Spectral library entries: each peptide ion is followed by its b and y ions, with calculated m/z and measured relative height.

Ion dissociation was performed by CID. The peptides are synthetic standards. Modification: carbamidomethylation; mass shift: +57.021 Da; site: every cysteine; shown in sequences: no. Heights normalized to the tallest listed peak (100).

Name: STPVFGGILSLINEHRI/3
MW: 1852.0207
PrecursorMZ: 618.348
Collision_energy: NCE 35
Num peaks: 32
189.087 2 b2
213.135 1 y3^2
286.140 1 b3
288.203 1 y2
334.677 1 y5^2
385.208 1 b4
391.219 1 y6^2
425.262 2 y3
447.761 1 y7^2
491.277 1 y8^2
532.277 2 b5
547.819 2 y9^2
554.305 4 y4
632.872 1 y11^2
646.320 1 b7
661.383 7 y12^2
668.347 4 y5
734.917 12 y13^2
759.404 1 b8
781.432 3 y6
783.420 1 b15^2
784.451 7 y14^2
832.978 100 y15^2
861.470 3 b16^2
872.488 1 b9
883.502 1 y16^2
894.516 1 y7
959.520 1 b10
981.548 1 y8
1072.604 1 b11
1094.632 1 y9
1207.716 1 y10

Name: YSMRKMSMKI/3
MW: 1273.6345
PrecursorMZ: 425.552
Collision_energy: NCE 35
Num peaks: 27
132.102 4 y1
196.122 1 y3^2
239.638 1 y4^2
251.103 7 b2
260.197 4 y2
269.626 2 b4^2
305.159 4 y5^2
333.673 5 b5^2
369.206 7 y6^2
382.143 7 b3
391.237 6 y3
399.193 15 b6^2
442.710 2 b7^2
447.257 9 y7^2
478.269 12 y4
508.230 5 b8^2
512.777 56 y8^2
538.244 4 b4
556.293 88 y9^2
572.277 100 b9^2
609.310 6 y5
666.339 6 b5
737.405 1 y6
797.380 2 b6
884.412 1 b7
893.506 1 y7
1015.452 2 b8

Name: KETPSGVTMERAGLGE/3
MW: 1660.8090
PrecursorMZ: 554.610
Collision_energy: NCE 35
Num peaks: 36
180.100 1 b3^2
205.082 11 y2
258.145 1 b2
272.142 1 b5^2
318.166 6 y3
350.187 3 b7^2
359.193 3 b3
366.188 2 y7^2
375.187 7 y4
400.711 13 b8^2
431.708 7 y8^2
446.225 9 y5
456.245 3 b4
466.231 18 b9^2
482.232 13 y9^2
530.753 16 b10^2
543.277 33 b5
560.277 1 y11^2
600.299 6 b6
602.326 10 y6
608.803 26 b11^2
644.322 25 b12^2
652.319 4 y13^2
672.832 20 b13^2
699.367 22 b7
702.843 4 y14^2
729.375 56 b14^2
731.368 22 y7
757.885 100 b15^2
767.364 21 y15^2
800.415 5 b8
862.409 8 y8
931.455 2 b9
963.456 3 y9
1060.498 1 b10
1404.679 1 y14

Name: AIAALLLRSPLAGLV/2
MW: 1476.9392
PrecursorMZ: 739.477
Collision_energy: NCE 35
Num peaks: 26
231.170 1 y2
256.166 1 b3
288.192 1 y3
406.753 1 y8^2
411.782 1 b8^2
455.298 2 b9^2
463.295 1 y9^2
472.313 1 y5
503.824 1 b10^2
519.837 1 y10^2
560.366 1 b11^2
680.937 41 b14^2
812.499 41 y8
822.556 100 b8
909.588 63 b9
925.583 29 y9
1006.641 3 b10
1038.667 12 y10
1119.725 28 b11
1151.751 4 y11
1190.762 53 b12
1222.788 1 y12
1247.783 29 b13
1293.825 1 y13
1360.867 1 b14
1406.909 1 y14

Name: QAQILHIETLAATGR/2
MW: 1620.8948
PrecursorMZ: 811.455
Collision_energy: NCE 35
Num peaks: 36
232.140 1 y2
328.162 6 b3
333.188 5 y3
345.201 1 y7^2
404.225 9 y4
441.246 4 b4
466.264 1 y9^2
467.261 1 b8^2
475.262 14 y5
534.793 14 y10^2
554.330 4 b5
574.327 1 b10^2
588.346 8 y6
591.336 7 y11^2
645.364 2 b12^2
647.878 5 y12^2
689.394 20 y7
691.389 12 b6
711.907 16 y13^2
724.399 1 b14^2
747.425 8 y14^2
804.473 17 b7
818.437 48 y8
931.521 55 y9
933.515 5 b8
1034.563 2 b9
1068.580 100 y10
1147.647 3 b10
1181.664 45 y11
1218.684 4 b11
1289.721 2 b12
1294.748 12 y12
1390.769 1 b13
1422.806 4 y13
1447.790 1 b14
1493.844 1 y14

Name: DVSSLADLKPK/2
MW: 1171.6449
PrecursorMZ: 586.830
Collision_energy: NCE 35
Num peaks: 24
215.103 16 b2
244.166 26 y2
302.135 6 b3
336.208 1 y6^2
372.261 15 y3
389.167 3 b4
392.750 5 y7^2
436.266 8 y8^2
465.251 1 b9^2
479.782 100 y9^2
485.345 53 y4
502.251 9 b5
513.777 1 b10^2
529.316 27 y10^2
573.288 9 b6
600.372 28 y5
671.409 83 y6
688.315 19 b7
784.493 29 y7
801.399 20 b8
871.525 26 y8
929.494 3 b9
958.557 59 y9
1026.547 1 b10

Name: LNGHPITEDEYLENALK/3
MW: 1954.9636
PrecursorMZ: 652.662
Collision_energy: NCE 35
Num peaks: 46
211.611 2 b4^2
223.142 1 y4^2
228.134 5 b2
260.137 6 b5^2
260.197 6 y2
285.156 1 b3
331.234 6 y3
344.205 7 y6^2
367.203 1 b7^2
422.215 7 b4
425.737 19 y7^2
431.725 5 b8^2
445.277 21 y4
489.238 21 b9^2
490.258 8 y8^2
519.267 5 b5
547.772 2 y9^2
553.759 56 b10^2
574.320 92 y5
612.293 10 y10^2
632.352 16 b6
635.291 100 b11^2
662.817 3 y11^2
687.404 88 y6
691.833 32 b12^2
719.359 2 y12^2
733.399 9 b7
756.354 18 b13^2
767.885 13 y13^2
813.376 5 b14^2
836.415 2 y14^2
848.894 27 b15^2
850.467 57 y7
862.442 15 b8
864.926 16 y15^2
905.436 36 b16^2
921.947 10 y16^2
977.469 9 b9
979.509 9 y8
1094.536 6 y9
1106.511 24 b10
1223.579 1 y10
1269.575 10 b11
1324.627 1 y11
1382.659 1 b12
1511.701 1 b13

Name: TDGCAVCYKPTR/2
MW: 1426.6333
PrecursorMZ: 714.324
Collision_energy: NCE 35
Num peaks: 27
217.082 1 b2
274.103 1 b3
276.167 1 y2
373.219 26 y3
412.708 1 y6^2
434.134 2 b4
462.242 3 y7^2
497.761 1 y8^2
501.314 11 y4
505.171 3 b5
528.218 1 b9^2
577.776 6 y9^2
604.240 4 b6
606.287 100 y10^2
627.268 1 b11^2
664.378 16 y5
764.270 2 b7
824.408 34 y6
923.477 16 y7
927.333 4 b8
994.514 11 y8
1055.428 5 b9
1152.481 1 b10
1154.545 1 y9
1211.566 1 y10
1253.529 1 b11
1326.593 1 y11